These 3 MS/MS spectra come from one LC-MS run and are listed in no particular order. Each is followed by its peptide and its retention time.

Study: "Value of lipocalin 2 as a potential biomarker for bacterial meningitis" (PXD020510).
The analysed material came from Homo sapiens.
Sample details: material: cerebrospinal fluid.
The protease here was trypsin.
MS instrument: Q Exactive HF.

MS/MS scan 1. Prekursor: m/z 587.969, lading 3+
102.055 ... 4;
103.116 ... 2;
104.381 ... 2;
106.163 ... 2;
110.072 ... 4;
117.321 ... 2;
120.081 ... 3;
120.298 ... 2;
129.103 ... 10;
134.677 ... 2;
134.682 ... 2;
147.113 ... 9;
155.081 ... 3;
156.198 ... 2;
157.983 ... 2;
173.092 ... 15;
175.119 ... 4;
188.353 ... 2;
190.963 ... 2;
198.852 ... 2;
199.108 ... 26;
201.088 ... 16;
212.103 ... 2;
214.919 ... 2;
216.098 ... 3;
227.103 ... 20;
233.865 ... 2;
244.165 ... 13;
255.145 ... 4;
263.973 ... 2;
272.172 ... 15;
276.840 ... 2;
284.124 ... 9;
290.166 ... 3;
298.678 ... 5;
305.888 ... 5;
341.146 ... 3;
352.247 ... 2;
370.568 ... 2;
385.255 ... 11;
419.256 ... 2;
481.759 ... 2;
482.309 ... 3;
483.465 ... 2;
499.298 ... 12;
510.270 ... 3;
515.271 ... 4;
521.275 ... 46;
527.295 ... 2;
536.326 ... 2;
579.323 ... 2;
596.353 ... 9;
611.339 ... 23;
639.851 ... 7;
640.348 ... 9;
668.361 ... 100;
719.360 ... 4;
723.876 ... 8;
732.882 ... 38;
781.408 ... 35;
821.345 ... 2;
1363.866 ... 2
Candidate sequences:
- AEPEGGPASEGAARPLPR | secure, 99%
Matched peaks: y1 at 175.119 | y2 at 272.172 | y3 at 385.255 | y4 at 482.309 | y8(2+) at 419.256 | y10(2+) at 527.295 | y12(2+) at 611.339 | y13(2+) at 639.851 | y14(2+) at 668.361 | y15(2+) at 732.882 | y16(2+) at 781.408 | y16(3+) at 521.275 | b2 at 201.088 | y2-NH3 at 255.145 | y15-H2O(2+) at 723.876 | a2 at 173.092 | GP internal at 155.081 | EP-CO internal at 199.108 | GGP internal at 212.103 | EP internal at 227.103 | PEG internal at 284.124 | PEGG internal at 341.146 | immonium E at 102.055 | y13(2+)+i at 640.348
RT (min): 27.0

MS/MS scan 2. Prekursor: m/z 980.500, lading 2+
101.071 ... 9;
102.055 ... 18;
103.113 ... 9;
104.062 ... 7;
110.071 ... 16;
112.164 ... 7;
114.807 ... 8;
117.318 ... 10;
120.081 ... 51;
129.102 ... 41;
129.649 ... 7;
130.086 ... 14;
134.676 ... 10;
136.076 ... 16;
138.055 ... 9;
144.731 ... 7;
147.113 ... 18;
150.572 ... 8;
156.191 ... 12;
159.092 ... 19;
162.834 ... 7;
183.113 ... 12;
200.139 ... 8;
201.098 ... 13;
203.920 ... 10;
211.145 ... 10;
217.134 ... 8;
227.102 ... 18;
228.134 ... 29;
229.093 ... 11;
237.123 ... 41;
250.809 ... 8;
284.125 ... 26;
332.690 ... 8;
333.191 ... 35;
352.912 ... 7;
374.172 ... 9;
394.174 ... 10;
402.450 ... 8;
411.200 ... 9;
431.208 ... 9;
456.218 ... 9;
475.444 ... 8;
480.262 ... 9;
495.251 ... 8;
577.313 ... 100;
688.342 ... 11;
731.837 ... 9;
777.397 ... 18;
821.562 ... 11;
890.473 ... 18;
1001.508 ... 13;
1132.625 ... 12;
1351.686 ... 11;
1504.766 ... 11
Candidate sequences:
- INNNPEFLQLAEPFWK | secure, 99%
Matched peaks: y1 at 147.113 | y2 at 333.191 | y3 at 480.262 | y4 at 577.313 | y6 at 777.397 | y7 at 890.473 | y12 at 1504.766 | b2 at 228.134 | b4 at 456.218 | y1-H2O at 129.102 | y1-NH3 at 130.086 | y5-H2O at 688.342 | y8-NH3 at 1001.508 | a2 at 200.139 | NN-CO internal at 201.098 | PE internal at 227.102 | NN internal at 229.093 | PEF internal at 374.172 | PFW internal at 431.208 | immonium Q at 101.071 | immonium E at 102.055 | immonium F at 120.081 | immonium W at 159.092
RT (min): 66.7

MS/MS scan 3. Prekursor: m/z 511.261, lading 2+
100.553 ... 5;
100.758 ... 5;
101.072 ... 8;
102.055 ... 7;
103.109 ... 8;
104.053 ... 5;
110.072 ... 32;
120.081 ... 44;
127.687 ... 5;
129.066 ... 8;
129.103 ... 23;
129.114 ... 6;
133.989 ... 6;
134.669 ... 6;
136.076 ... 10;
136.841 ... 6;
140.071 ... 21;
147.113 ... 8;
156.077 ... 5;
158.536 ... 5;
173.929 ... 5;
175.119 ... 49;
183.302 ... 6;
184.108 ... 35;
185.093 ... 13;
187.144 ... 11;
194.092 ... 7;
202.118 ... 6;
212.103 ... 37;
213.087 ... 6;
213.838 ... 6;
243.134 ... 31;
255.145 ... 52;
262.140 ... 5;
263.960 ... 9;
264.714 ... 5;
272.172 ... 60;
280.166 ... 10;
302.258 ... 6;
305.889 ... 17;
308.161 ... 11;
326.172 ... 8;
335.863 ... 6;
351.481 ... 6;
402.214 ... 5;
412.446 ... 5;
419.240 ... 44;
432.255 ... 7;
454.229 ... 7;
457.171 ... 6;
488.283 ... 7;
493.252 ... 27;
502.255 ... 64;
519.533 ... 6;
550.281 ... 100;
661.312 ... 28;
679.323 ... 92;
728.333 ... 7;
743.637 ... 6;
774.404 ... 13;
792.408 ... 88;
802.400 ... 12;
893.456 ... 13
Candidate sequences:
- QTLEMFPR | secure, 99%
Matched peaks: y1 at 175.119 | y2 at 272.172 | y3 at 419.240 | y4 at 550.281 | y5 at 679.323 | y6 at 792.408 | y7 at 893.456 | y2-NH3 at 255.145 | y3-NH3 at 402.214 | y5-H2O at 661.312 | y6-H2O at 774.404 | b2-H2O at 212.103 | b2-NH3 at 213.087 | b3-NH3 at 326.172 | b4-H2O at 454.229 | a1 at 101.072 | a2 at 202.118 | prec-H2O(2+) at 502.255 | LE internal at 243.134 | immonium E at 102.055 | immonium M at 104.053 | immonium F at 120.081 | immonium R at 129.114
RT (min): 42.3